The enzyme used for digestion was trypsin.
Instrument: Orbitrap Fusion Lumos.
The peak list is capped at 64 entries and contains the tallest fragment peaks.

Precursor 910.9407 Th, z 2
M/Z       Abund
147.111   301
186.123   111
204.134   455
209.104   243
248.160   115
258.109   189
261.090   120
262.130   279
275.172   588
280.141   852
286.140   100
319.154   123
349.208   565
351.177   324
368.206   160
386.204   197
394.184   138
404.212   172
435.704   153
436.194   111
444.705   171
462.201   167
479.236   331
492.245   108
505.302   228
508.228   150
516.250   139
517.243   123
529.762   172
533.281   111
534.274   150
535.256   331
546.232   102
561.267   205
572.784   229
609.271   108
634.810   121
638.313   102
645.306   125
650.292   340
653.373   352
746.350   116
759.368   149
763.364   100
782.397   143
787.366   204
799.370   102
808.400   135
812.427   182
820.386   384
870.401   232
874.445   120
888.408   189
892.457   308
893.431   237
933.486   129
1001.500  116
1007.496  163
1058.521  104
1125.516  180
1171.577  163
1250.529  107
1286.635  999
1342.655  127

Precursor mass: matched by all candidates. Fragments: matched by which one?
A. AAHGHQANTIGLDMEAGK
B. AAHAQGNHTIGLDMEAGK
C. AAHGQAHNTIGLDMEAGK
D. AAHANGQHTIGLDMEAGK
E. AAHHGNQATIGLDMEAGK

Option B.

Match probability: 0.99
Marked peaks: 1286.635 = b13, 280.141 = b3, 275.172 = y3, 204.134 = y2, 820.386 = y8, 650.292 = b7, 479.236 = b5, 535.256 = y5, 351.177 = b4, 147.111 = y1, 262.130 = b3-H2O, 209.104 = int(AH), 870.401 = b9-H2O, 787.366 = b8, 386.204 = y4-H2O, 888.408 = b9, 258.109 = int(EAG), 404.212 = y4, 529.762 = b11 2+, 444.705 = b9 2+, 462.201 = b5-NH3, 1171.577 = b12, 435.704 = b9-H2O 2+, 759.368 = a8, 394.184 = int(HAQG), 933.486 = y9, 1342.655 = y13, 517.243 = y5-H2O, 634.810 = b13-H2O 2+, 261.090 = int(ME), 746.350 = y7-NH3, 1001.500 = b10, 186.123 = y2-H2O, 436.194 = b9-NH3 2+, 492.245 = b10-H2O 2+, 1058.521 = b11, 286.140 = int(GLD), 763.364 = y7